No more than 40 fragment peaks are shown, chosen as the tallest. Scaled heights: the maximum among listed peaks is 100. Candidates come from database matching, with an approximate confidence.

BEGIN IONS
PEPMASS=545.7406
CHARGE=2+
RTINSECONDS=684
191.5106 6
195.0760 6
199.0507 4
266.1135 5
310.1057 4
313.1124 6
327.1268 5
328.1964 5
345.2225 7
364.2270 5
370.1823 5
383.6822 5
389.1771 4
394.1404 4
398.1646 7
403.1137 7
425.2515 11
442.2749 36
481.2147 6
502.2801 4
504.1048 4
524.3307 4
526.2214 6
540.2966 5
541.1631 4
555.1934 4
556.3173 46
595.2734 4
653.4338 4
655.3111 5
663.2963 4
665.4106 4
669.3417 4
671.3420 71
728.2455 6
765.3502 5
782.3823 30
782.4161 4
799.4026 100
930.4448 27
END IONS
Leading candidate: C[Carbamidomethyl]MQDNPAVR
Match confidence: confident, 99%
PTMs: carbamidomethylation on C1 | Precursor error: -2.7 ppm | Intensity explained: 73% | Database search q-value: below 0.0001 | Order not shown by the fragments: A7-R9
Fragment ions: 345.2225: y3, 442.2749: y4, 556.3173: y5, 671.3420: y6, 799.4026: y7, 930.4448: y8, 328.1964: y3-NH3, 425.2515: y4-NH3, 782.3823: y7-NH3, 728.2455: b6-H2O, 327.1268: DNP internal, 398.1646: DNPA internal

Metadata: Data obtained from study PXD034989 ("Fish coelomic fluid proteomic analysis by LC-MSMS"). Digest: trypsin. The mass spectrometer used for acquisition was timsTOF Pro.